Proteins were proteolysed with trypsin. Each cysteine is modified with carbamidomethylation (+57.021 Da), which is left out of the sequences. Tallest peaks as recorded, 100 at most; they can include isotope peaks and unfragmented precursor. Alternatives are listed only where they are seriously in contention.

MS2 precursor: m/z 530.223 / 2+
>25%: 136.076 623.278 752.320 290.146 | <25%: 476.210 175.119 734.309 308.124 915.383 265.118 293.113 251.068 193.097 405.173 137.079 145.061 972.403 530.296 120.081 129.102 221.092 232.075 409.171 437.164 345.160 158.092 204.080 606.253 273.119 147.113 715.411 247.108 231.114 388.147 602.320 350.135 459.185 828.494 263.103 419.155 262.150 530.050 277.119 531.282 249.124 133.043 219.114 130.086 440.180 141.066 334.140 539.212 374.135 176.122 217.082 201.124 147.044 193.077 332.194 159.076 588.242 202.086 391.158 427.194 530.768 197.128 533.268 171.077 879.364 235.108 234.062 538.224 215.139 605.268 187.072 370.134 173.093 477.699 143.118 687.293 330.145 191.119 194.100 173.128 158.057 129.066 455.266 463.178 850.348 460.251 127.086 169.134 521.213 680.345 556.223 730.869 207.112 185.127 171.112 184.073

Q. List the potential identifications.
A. SGYEFADDR
Est. probability: 0.99
Close rivals: n/a

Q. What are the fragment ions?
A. {"120.081": "F immonium", "136.076": "Y immonium", "137.079": "Y immonium M+1", "145.061": "b2+", "158.092": "y1-NH3+", "159.076": "internal AD-CO", "175.119": "y1+", "176.122": "y1+ M+1", "187.072": "internal AD", "191.119": "internal FA-CO", "193.097": "internal GY-CO", "194.100": "internal GY-CO M+1", "219.114": "internal FA", "221.092": "internal GY", "249.124": "internal EF-CO", "265.118": "internal YE-CO", "273.119": "y2-NH3+", "277.119": "internal EF", "290.146": "y2+", "293.113": "internal YE", "308.124": "b3+", "334.140": "internal FAD", "350.135": "internal GYE", "388.147": "y3-NH3+", "405.173": "y3+", "409.171": "a4+", "419.155": "b4-H2O+", "437.164": "b4+", "440.180": "internal YEF", "459.185": "y4-NH3+", "476.210": "y4+", "477.699": "y8-H2O++", "521.213": "precursor-H2O++", "605.268": "y5-H2O+", "606.253": "y5-NH3+", "623.278": "y5+", "734.309": "y6-H2O+", "752.320": "y6+", "915.383": "y7+", "972.403": "y8+"}

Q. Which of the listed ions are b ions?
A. b2, b3 and b4.

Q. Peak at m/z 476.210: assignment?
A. m/z: 476.210 | Ion: y4+ | Description: the last 4 residues (ADDR), charge 1+

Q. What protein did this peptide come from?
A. Nidogen-2 (NID2, Q14112), residues 831 to 839.

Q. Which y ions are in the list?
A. y1, y2, y3, y4, y5, y6, y7 and y8.